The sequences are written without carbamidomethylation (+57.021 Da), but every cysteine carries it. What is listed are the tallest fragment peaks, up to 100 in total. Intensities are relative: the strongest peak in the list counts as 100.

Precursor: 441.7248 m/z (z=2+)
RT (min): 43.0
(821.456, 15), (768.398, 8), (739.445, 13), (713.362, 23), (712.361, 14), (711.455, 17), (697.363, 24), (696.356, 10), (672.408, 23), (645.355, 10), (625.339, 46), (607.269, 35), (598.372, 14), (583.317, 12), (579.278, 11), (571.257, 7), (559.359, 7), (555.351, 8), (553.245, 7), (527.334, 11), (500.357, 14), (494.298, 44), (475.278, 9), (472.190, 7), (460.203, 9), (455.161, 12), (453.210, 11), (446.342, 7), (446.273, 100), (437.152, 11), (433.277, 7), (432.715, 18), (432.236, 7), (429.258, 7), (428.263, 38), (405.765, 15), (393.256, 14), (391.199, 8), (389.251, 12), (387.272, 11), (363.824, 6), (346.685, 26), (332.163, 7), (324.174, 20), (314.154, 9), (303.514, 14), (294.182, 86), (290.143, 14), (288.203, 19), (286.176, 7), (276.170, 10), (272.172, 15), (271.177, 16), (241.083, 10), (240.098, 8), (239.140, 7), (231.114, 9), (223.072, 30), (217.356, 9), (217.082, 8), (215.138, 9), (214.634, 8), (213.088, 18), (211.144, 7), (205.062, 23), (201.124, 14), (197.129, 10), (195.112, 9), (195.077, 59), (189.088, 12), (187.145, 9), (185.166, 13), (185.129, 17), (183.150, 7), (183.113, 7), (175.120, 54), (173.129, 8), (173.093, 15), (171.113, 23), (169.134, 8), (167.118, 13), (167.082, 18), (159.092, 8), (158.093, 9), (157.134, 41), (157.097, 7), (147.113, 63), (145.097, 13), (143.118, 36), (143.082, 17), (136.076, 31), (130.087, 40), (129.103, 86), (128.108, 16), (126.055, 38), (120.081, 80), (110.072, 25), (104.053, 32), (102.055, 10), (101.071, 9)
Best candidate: [+42.0106]-QSMTVFK [0.85]
Modified residues: acetylation on the N-terminus | Theoretical neutral mass: 881.4317 Da | Precursor error: +3.8 ppm | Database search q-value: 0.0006 | From protein: Sugar ABC transporter substrate-binding protein (chvE, A0ABT6TLF7) | Position in protein: 294-300 | Observed mass: 881.435 Da | Order taken from the database: Q1-S2, T4-V5
Ion assignments: y1 = 147.113, y2 = 294.182, y4 = 494.298, y5 = 625.339, y1-H2O = 129.103, y1-NH3 = 130.087, y2-H2O = 276.170, y4-NH3^2+ = 239.140, b2-H2O = 240.098, b2-NH3 = 241.083, b4-H2O = 472.190, b5-H2O = 571.257, a1 = 143.082, parent-H2O^2+ = 432.715, internal MTV-H2O = 314.154, internal MTV = 332.163, imm. Q = 101.071, imm. M = 104.053, imm. F = 120.081

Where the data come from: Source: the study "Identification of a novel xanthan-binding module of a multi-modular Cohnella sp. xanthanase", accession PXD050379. Organism: Cohnella sp. Protease used: trypsin. Fragment spectra were generated by HCD and measured on Q Exactive HF.